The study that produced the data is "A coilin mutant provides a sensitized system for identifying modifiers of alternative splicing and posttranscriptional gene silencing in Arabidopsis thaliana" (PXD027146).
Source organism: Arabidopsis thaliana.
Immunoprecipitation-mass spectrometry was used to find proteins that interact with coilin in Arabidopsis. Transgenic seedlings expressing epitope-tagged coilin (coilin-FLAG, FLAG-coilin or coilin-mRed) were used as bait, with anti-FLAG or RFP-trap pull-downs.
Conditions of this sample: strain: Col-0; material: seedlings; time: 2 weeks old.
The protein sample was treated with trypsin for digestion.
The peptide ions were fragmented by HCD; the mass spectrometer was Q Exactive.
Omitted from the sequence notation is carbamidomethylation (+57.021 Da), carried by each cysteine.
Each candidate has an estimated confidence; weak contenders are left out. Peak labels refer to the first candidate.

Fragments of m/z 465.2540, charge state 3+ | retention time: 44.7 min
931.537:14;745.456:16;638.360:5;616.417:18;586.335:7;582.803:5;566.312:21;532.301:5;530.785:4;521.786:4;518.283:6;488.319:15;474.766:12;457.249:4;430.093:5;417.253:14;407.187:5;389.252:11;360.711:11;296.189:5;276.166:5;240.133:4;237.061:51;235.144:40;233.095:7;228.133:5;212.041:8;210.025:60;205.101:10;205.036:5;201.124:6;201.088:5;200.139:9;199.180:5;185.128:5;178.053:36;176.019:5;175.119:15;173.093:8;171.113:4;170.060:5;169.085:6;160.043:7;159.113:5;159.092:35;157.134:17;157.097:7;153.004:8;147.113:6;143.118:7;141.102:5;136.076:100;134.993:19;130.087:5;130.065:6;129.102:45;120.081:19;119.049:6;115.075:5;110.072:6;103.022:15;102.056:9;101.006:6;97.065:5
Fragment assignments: imm(Y) = 136.08; a2 = 235.14; imm(W) = 159.09; y9++ = 566.31; y5 = 616.42; y6 = 745.46; y1 = 175.12; y4 = 488.32; y7 = 931.54; y3 = 389.25; imm(E) = 102.06; y2 = 276.17; y8-H2O++ = 521.79
Proposed peptide: YVAEWEKVITR
Estimated confidence: firm
Other candidates: none found
PTMs: none | Formula: C65H100N16O18 | Calculated monoisotopic mass: 1392.7402 Da | Intensity explained: 36% | Backbone bonds with an ion: 8 of 10 | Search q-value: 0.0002 | Measured neutral mass: 1392.740 Da | Order taken from the database: Y1-V2, A3-E4